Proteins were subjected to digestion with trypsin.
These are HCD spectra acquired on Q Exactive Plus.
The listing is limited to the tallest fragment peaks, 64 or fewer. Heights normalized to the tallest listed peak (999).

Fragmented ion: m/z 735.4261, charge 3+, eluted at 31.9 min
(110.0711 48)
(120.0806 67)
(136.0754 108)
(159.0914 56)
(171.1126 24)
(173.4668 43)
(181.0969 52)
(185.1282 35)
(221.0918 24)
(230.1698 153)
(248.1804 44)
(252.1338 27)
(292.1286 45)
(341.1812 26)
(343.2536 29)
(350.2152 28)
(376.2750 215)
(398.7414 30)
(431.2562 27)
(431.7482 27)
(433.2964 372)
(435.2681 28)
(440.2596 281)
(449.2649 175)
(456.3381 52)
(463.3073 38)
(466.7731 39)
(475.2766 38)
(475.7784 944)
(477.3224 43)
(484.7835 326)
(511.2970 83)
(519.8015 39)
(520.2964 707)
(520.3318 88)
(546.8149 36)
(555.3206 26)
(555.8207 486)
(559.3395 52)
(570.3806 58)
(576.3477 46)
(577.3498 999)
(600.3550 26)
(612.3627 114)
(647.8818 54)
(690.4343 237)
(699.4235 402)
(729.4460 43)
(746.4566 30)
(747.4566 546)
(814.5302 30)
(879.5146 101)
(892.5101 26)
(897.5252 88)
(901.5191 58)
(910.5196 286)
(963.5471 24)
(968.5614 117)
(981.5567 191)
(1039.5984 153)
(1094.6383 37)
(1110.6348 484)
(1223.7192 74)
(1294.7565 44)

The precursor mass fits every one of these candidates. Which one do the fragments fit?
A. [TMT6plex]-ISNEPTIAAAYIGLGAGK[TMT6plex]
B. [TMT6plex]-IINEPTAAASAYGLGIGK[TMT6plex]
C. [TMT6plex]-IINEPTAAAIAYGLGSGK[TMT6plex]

C
b and y ions matched: 3 for A, 11 for B and 19 for C.

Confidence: secure, 99%
Peaks accounted for: [(376.2750, "y1"), (433.2964, "y2"), (520.3318, "y3"), (577.3498, "y4"), (690.4343, "y5"), (747.4566, "y6"), (910.5196, "y7"), (981.5567, "y8"), (1094.6383, "y9"), (343.2536, "b1"), (456.3381, "b2"), (570.3806, "b3"), (699.4235, "b4"), (897.5252, "b6"), (968.5614, "b7"), (1039.5984, "b8"), (1110.6348, "b9"), (1223.7192, "b10"), (1294.7565, "b11"), (559.3395, "y4-18"), (729.4460, "y6-18"), (892.5101, "y7-18"), (963.5471, "y8-18"), (879.5146, "b6-18"), (171.1126, "internal GL"), (185.1282, "internal AI"), (221.0918, "internal YG"), (292.1286, "internal AYG"), (341.1812, "internal PTAA"), (136.0754, "imm(Y)"), (230.1698, "tag ion")]